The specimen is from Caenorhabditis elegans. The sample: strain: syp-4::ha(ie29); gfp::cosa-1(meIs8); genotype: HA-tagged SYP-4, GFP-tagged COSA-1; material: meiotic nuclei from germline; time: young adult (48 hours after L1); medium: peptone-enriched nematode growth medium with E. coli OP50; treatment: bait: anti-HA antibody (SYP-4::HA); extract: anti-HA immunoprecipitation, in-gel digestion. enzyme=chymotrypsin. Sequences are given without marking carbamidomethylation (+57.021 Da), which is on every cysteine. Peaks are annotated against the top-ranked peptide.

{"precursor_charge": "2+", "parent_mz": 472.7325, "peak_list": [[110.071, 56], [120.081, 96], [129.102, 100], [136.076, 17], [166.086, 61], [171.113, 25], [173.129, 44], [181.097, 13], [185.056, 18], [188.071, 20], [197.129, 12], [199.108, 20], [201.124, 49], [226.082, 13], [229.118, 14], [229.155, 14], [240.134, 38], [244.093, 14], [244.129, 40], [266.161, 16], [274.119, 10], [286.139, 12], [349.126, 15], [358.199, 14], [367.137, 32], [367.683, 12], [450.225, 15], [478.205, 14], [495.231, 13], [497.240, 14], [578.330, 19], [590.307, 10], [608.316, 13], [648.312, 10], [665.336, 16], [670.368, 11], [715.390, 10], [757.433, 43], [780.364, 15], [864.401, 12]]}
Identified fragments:
  166.086 y1+
  578.330 y5+
  715.390 y6+
  358.199 y6++
  367.137 b3+
  495.231 b4+
  608.316 b5+
  665.336 b6+
  349.126 b3-H2O+
  478.205 b4-NH3+
  590.307 b5-H2O+
  648.312 b6-NH3+
  110.071 immonium H
  120.081 immonium F
Match: DNHKLGNF (confidence 99%)
Modified residues: none
Chemical formula: C41H61N13O13
Monoisotopic mass: 943.4512 Da
Explained intensity: 38%
Cleavages seen: 6 of 7
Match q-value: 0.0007
Protein's organism: Caenorhabditis elegans
Measured neutral mass: 943.450 Da
Residues whose order the peaks leave open: D1-N2